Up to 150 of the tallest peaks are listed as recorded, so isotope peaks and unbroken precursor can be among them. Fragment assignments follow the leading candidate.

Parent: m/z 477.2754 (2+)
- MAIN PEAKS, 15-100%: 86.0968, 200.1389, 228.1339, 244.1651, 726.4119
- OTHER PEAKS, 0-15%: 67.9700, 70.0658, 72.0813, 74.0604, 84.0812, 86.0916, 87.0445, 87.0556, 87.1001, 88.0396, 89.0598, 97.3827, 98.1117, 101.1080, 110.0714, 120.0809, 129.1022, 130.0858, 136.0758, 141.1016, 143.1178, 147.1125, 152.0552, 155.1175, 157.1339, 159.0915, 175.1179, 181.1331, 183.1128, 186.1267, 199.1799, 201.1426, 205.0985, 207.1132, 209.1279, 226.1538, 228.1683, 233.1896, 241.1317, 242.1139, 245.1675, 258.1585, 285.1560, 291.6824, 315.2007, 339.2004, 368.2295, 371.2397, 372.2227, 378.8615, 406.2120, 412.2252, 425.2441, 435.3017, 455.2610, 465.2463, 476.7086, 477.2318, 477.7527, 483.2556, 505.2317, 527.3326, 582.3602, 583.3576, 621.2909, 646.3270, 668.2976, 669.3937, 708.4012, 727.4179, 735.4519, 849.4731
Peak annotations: 147.1125 [y1]; 244.1651 [y2]; 315.2007 [y3]; 372.2227 [y4]; 582.3602 [y6]; 291.6824 [y6^2]; 669.3937 [y7]; 726.4119 [y8]; 228.1339 [b2]; 285.1560 [b3]; 129.1022 [y1-18]; 130.0858 [y1-17]; 226.1538 [y2-18]; 708.4012 [y8-18]; 87.0556 [a1]; 200.1389 [a2]; 242.1139 [GSP internal]; 339.2004 [PLGA internal]; 70.0658 [imm P]; 84.0812 [imm K-17]; 86.0968 [imm L/I]; 101.1080 [imm K]; 87.1001 [imm L/I+i]; 201.1426 [a2+i]; 245.1675 [y2+i]; 727.4179 [y8+i]
Possible sequences:
1. NIGSPLGAPK | confident
Mods: none; Elemental formula: C42H72N12O13; Calculated monoisotopic mass: 952.5342 Da; Precursor mass error: +2.2 ppm; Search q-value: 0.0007; From protein: Multiprotein-bridging factor 1 (MBF1, O14467); Taxon: Saccharomyces cerevisiae

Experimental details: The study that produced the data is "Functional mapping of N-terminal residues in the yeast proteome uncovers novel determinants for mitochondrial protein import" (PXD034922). The biological source of the sample is Saccharomyces cerevisiae. Recorded for this sample: strain: BY4741; material: cells; genotype: ARD1-protein A tagged; treatment: bait Ard1p (NatA); extract: IgG affinity purification of translating ribosomes (sel-TRAP). The protease used was trypsin. Instrument: Q Exactive, HCD.